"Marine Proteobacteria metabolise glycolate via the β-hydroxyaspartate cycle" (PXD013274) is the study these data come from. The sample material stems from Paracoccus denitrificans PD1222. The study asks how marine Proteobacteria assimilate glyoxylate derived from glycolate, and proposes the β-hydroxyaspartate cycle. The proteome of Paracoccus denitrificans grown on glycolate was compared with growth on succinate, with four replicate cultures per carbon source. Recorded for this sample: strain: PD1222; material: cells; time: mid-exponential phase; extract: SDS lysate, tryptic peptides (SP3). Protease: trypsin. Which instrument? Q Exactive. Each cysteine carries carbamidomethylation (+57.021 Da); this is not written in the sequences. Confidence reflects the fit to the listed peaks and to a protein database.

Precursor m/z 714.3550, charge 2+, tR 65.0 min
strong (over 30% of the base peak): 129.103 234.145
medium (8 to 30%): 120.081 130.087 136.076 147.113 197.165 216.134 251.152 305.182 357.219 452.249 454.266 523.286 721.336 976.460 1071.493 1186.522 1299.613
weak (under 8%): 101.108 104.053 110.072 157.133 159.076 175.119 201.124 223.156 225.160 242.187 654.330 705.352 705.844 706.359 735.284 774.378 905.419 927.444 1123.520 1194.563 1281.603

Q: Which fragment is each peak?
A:
101.108 a1
104.053 Imm-M
120.081 Imm-F
129.103 y1-H2O
130.087 y1-NH3
147.113 y1
159.076 int AS
216.134 y2-H2O
225.160 b2-NH3
234.145 y2
242.187 b2
305.182 y3
357.219 b3
452.249 y4
523.286 y5
654.330 y6
705.352 p-H2O++
705.844 p-NH3++
774.378 b7
905.419 b8
927.444 y8
976.460 b9
1071.493 y10
1123.520 b10
1186.522 y11
1194.563 b11
1281.603 b12
1299.613 y12

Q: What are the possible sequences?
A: KLDGSCLMAFASK
ID confidence: 0.99

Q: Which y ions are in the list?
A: y1, y2, y3, y4, y5, y6, y8, y10, y11 and y12.